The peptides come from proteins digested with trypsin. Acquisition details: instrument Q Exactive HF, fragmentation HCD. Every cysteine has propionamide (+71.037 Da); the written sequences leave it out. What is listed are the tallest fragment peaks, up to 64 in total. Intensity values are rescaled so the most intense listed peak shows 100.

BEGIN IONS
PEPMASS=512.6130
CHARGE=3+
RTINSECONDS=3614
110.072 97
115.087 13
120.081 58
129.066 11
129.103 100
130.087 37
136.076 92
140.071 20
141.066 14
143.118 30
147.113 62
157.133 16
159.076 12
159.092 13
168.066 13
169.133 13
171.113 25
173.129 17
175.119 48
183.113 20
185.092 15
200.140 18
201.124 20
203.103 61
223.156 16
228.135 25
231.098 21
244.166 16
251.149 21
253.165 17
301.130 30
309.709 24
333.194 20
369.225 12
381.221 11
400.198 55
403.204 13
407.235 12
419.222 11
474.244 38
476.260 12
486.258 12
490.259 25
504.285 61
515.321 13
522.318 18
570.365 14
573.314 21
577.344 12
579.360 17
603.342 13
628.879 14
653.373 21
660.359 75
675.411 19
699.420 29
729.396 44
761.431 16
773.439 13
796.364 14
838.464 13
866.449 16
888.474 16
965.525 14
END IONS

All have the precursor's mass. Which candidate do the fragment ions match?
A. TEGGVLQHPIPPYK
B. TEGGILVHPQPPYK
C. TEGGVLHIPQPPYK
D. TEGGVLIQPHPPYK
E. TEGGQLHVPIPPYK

TEGGILVHPQPPYK, choice B.

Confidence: confident
Fragment ions:
ion	m/z
y1	147.113
y3	407.235
y4	504.285
y6	729.396
y7	866.449
y8	965.525
y12++	653.373
b2	231.098
y1-H2O	129.103
y1-NH3	130.087
a2	203.103
internal GGI	228.135
Imm-H	110.072
Imm-Y	136.076